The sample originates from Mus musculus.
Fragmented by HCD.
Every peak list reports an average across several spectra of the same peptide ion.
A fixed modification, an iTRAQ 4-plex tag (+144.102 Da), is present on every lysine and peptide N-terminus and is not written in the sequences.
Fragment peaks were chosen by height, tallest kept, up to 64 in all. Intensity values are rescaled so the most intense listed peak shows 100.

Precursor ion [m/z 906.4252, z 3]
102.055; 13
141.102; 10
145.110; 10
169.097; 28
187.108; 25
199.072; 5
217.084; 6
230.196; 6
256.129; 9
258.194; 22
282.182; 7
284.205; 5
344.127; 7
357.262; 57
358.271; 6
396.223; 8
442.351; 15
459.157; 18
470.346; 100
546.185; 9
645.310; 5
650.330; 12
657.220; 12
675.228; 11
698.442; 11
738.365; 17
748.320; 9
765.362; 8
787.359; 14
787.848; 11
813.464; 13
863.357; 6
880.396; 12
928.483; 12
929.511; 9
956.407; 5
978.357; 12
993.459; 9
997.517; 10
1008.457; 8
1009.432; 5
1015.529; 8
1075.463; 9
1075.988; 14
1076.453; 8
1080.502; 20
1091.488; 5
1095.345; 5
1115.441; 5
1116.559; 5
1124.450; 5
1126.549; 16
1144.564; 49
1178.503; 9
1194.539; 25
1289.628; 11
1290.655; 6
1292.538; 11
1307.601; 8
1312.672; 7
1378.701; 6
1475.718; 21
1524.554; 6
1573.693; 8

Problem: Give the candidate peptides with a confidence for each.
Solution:
1. LVLPMDDSEPALNSLDDTRHS[Phospho]PA (confidence 0.95)

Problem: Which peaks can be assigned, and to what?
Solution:
* 102.055 = Imm-E
* 145.110 = intact tag
* 169.097 = y2-18
* 187.108 = y2
* 199.072 = int(SE-18)
* 217.084 = int(SE)
* 230.196 = a1
* 256.129 = y3-98
* 258.194 = b1
* 282.182 = int(PAL)
* 344.127 = int(PMD)
* 357.262 = b2
* 358.271 = b2 M+1
* 396.223 = int(PALN)
* 442.351 = a3
* 459.157 = int(PMDD)
* 470.346 = b3
* 546.185 = int(PMDDS)
* 650.330 = y6-98
* 675.228 = int(PMDDSE)
* 698.442 = b5
* 738.365 = y14-98^2+
* 748.320 = y6
* 765.362 = y7-98
* 787.359 = y14^2+
* 787.848 = y14^2+ M+1
* 813.464 = b6
* 863.357 = y7
* 880.396 = y8-98
* 928.483 = b7
* 978.357 = y8
* 993.459 = y9-98
* 997.517 = b8-18
* 1015.529 = b8
* 1075.463 = y20-98^2+
* 1080.502 = y10-98
* 1091.488 = y9
* 1115.441 = y20-18^2+
* 1124.450 = y20^2+
* 1126.549 = b9-18
* 1144.564 = b9
* 1178.503 = y10
* 1194.539 = y11-98
* 1292.538 = y11
* 1307.601 = y12-98
* 1312.672 = b11
* 1378.701 = y13-98
* 1475.718 = y14-98
* 1573.693 = y14

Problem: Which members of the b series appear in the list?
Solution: b1, b2, b3, b5, b6, b7, b8, b9 and b11.